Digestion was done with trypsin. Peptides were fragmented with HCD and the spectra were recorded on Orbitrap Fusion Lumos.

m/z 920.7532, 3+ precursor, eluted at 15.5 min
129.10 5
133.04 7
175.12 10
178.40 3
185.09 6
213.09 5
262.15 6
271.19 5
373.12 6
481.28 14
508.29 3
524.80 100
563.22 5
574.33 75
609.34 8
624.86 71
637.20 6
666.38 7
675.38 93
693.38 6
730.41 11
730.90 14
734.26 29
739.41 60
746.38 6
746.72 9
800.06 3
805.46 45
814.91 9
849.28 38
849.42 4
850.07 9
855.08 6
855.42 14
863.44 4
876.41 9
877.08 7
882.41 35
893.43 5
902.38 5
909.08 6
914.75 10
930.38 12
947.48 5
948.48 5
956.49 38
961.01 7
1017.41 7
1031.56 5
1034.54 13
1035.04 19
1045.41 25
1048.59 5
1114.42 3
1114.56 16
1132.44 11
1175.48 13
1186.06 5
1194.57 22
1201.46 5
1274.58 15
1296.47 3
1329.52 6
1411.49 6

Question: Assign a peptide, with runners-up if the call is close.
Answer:
- DPC[+57.0215]C[+57.0215]C[+57.0215]RPVSC[+47.9847]QTTVSRPVTFVSR 0.90

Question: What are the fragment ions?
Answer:
- 133.04: imm. C(cam)
- 175.12: y1+
- 185.09: a2+
- 213.09: b2+
- 262.15: y2+
- 373.12: b3+
- 481.28: y8++
- 508.29: y4+
- 524.80: y9++
- 563.22: internal-PVSC[+47.9847]Q
- 574.33: y10++
- 609.34: y5+
- 624.86: y11++
- 637.20: internal-C[+57.0215]C[+57.0215]C[+57.0215]R
- 666.38: y12-H2O++
- 675.38: y12++
- 730.41: y13-H2O++
- 730.90: y13-NH3++
- 734.26: internal-PC[+57.0215]C[+57.0215]C[+57.0215]R
- 739.41: y13++
- 805.46: y7+
- 814.91: y14++
- 849.28: b6+
- 849.42: y15-H2O++
- 882.41: y22+++
- 914.75: precursor-H2O+++
- 947.48: y17-H2O++
- 956.49: y17++
- 1017.41: a8+
- 1031.56: y9-NH3+
- 1034.54: y18++
- 1035.04: y18++ 13C
- 1045.41: b8+
- 1048.59: y9+
- 1114.42: b9-H2O+
- 1114.56: y19++
- 1132.44: b9+
- 1186.06: y20-NH3++
- 1194.57: y20++
- 1274.58: y21++
- 1411.49: b11+